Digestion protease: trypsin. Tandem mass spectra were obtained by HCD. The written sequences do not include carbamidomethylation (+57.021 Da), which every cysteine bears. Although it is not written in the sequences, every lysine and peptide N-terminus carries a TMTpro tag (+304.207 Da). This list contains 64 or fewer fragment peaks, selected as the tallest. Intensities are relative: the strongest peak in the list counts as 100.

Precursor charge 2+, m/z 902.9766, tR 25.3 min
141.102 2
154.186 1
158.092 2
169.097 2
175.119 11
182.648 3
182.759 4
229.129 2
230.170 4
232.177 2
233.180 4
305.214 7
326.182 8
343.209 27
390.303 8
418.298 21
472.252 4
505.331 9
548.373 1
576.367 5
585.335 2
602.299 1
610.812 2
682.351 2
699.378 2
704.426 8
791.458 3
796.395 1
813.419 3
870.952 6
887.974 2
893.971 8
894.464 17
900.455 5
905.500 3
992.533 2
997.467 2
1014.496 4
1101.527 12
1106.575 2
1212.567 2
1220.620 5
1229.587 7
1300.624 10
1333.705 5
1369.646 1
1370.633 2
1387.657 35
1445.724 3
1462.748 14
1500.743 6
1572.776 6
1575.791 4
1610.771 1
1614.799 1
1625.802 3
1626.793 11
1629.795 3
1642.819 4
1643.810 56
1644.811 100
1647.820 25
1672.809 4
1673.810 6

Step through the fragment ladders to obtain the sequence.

Converting the precursor at m/z 902.9766 (2+) to neutral mass gives 1803.939 Da.

y ladder (C-terminus first), start = water + proton (19.018):
y1 175.119: +156.101 = R
y3 343.209: +168.090 = a gap, perhaps A + P
y4 472.252: +129.043 = E
y5 585.335: +113.083 = L/I
y6 699.378: +114.043 = N
y7 813.419: +114.041 = N
y8 900.455: +87.036 = S
y9 1014.496: +114.041 = N
y10 1101.527: +87.031 = S
y11 1229.587: +128.060 = Q
y12 1300.624: +71.037 = A
y13 1387.657: +87.033 = S
Interval from the last y ion to the full peptide (MH+): 417.29 = L/I with the terminal +304.21

b series from the N-terminal end, starting value H+ (1.007):
b1 418.298: +417.291 = L/I with the terminal +304.21
b2 505.331: +87.033 = S
b3 576.367: +71.036 = A
b4 704.426: +128.059 = Q
b5 791.458: +87.032 = S
b6 905.500: +114.042 = N
b7 992.533: +87.033 = S
b8 1106.575: +114.042 = N
b9 1220.620: +114.045 = N
b10 1333.705: +113.085 = L/I
b11 1462.748: +129.043 = E
Step from the final b ion to the whole peptide (MH+ - H2O): 324.19 = residues left unassigned

That gives LSAQSNSNNLE[gap 168.090]R; these steps do not settle the rest. Read L as L or I.

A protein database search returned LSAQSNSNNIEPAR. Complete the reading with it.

Gap 168.090 -> PA (168.090)
The whole peptide comes to 1803.940 Da, against 1803.939 measured.

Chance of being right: 0.99
Assigned peaks:
y13 1387.657
y3 343.209
b1 418.298
prec-NH3^2 894.464
b11 1462.748
y10 1101.527
y1 175.119
y12 1300.624
b2 505.331
y3-NH3 326.182
b4 704.426
a1 390.303
prec-H2O^2 893.971
cleaved tag 305.214
y11 1229.587
b9 1220.620
b3 576.367
y8 900.455
b10 1333.705
y9 1014.496
y4 472.252
b6 905.500
b5 791.458
y7 813.419
b11-NH3 1445.724
y5 585.335
y13-NH3 1370.633
y6 699.378
b8 1106.575
y6-NH3 682.351
b7 992.533
y1-NH3 158.092
y9-NH3 997.467
internal-PA 169.097
y11-NH3 1212.567
internal-PA-CO 141.102
y2-NH3 229.129
y13-H2O 1369.646
y7-NH3 796.395
a3 548.373